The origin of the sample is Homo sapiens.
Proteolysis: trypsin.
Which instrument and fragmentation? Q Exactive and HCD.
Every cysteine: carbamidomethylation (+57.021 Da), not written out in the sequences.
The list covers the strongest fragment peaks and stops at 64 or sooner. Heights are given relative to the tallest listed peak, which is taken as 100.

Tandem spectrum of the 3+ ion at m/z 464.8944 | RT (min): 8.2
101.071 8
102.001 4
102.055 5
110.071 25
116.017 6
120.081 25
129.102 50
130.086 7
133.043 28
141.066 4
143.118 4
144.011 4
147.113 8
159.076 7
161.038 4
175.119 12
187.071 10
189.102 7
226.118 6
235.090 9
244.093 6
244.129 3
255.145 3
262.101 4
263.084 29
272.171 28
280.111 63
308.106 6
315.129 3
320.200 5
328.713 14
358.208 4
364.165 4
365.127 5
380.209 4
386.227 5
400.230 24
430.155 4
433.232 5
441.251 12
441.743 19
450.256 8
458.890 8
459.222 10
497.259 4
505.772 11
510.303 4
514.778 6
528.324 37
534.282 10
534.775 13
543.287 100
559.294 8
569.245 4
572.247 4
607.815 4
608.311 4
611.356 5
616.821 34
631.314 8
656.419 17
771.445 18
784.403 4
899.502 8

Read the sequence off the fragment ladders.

Precursor m/z = 464.8944, charge = 3+, neutral mass = 1391.661 Da.

The y ions, taken from the C-terminus, build up from water plus a proton (19.018):
y1 175.119: +156.101 = R
y2 272.171: +97.052 = P
y3 400.230: +128.059 = Q
y4 528.324: +128.094 = K
y5 656.419: +128.095 = K
y6 771.445: +115.026 = a gap consistent with D
y7 899.502: +128.057 = Q
What remains between the final y ion and the whole peptide (MH+)? 493.17 = a gap, not read here

From the N-terminus, the b series, with one proton (1.007) as its origin:
b2 308.106: +307.099 = a gap, perhaps C(+57.02) + F
b3 365.127: +57.021 = G

Across the two ladders, b 365.127 to the complement of y 899.502: 129.05 = E

Sequence with mass gaps: {307.099}GEQ{115.026}KKQPR.

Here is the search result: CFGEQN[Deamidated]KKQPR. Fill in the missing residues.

The gap of 307.099 is C[Carbamidomethyl]F, calculated 307.099.
The gap of 115.026 is N[Deamidated], calculated 115.027.
The whole peptide comes to 1391.662 Da, against 1391.661 measured.

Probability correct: 0.99
Labelled peaks:
- 175.119: y1
- 272.171: y2
- 400.230: y3
- 528.324: y4
- 656.419: y5
- 328.713: y5²⁺
- 771.445: y6
- 386.227: y6²⁺
- 899.502: y7
- 450.256: y7²⁺
- 514.778: y8²⁺
- 543.287: y9²⁺
- 616.821: y10²⁺
- 308.106: b2
- 365.127: b3
- 255.145: y2-NH3
- 320.200: y5-NH3²⁺
- 441.743: y7-NH3²⁺
- 505.772: y8-H2O²⁺
- 534.282: y9-H2O²⁺
- 534.775: y9-NH3²⁺
- 607.815: y10-H2O²⁺
- 608.311: y10-NH3²⁺
- 133.043: a1
- 280.111: a2
- 458.890: prec-H2O³⁺
- 459.222: prec-NH3³⁺
- 159.076: int(GE-CO)
- 187.071: int(GE)
- 226.118: int(QP)
- 244.093: int(QN[Deamidated])
- 244.129: int(N[Deamidated]K)
- 315.129: int(GEQ)
- 430.155: int(GEQN[Deamidated])
- 101.071: Imm-Q
- 102.055: Imm-E
- 120.081: Imm-F